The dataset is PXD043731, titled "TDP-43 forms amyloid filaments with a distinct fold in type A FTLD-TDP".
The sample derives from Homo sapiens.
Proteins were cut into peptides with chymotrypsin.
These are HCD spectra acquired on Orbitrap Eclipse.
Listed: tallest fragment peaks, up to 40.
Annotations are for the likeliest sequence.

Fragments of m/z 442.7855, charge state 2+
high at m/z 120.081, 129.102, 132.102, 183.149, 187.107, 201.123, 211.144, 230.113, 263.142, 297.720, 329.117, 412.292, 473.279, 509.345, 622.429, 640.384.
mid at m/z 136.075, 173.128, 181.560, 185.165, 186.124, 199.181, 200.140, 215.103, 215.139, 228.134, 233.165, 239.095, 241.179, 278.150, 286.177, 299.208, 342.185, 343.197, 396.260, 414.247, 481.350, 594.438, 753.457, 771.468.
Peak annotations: 132.102 -> y1, 263.142 -> y2, 473.279 -> y4, 299.208 -> b3, 412.292 -> b4, 509.345 -> b5, 622.429 -> b6, 481.350 -> a5, 594.438 -> a6, 342.185 -> int(PIM), 396.260 -> int(GKIP)
Best candidate: IGKIPIML
Probability: 95%
Mass error: -0.1 ppm | Matched intensity: 32% | Bonds covered: 5 of 7 | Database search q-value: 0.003 | From protein: DNA-directed RNA polymerase II subunit RPB2 (POLR2B, P30876) | Organism: Homo sapiens | Residues whose order the peaks leave open: I1-K3